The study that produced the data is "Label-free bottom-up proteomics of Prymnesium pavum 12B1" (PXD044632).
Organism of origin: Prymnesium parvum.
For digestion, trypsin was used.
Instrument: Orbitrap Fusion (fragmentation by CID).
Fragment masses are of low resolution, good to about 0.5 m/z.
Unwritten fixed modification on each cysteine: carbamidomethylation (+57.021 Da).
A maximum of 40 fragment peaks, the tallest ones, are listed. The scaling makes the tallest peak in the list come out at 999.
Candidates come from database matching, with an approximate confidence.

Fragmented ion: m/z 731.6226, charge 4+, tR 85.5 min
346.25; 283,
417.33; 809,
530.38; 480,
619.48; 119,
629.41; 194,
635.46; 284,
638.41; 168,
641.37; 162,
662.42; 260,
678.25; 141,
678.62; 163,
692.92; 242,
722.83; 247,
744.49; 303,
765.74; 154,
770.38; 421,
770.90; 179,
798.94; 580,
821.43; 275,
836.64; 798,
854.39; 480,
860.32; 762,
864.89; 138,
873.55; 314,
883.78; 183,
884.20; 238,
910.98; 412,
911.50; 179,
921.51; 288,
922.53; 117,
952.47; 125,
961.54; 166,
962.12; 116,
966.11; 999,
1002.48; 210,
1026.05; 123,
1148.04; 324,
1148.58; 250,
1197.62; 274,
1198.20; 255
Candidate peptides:
1. IFLHHSSVPYTEGAPALTEEDVLAAQK (0.99)
Modified residues: none; Molecular formula: C132H203N33O42; Theoretical neutral mass: 2922.4763 Da; Error: -5.1 ppm; From protein: Uncharacterized protein (AB1Y20_011558, A0AB34IJH0); Order not shown by the fragments: I1-V8, P9-T11, E12-A14, P15-A16, A25-K27
Fragment annotation:
417.33  y4
836.64  b23³⁺
860.32  b24³⁺
798.94  b22³⁺
530.38  y5
854.39  b16²⁺
770.38  b14²⁺
910.98  b17²⁺
1148.04  b21²⁺
873.55  y8
744.49  y7
921.51  b8
346.25  y3
821.43  y16²⁺
1197.62  b22²⁺
692.92  y13²⁺
1002.48  y9
629.41  y6
961.54  b18²⁺
1026.05  b19²⁺
922.53  b8 M+1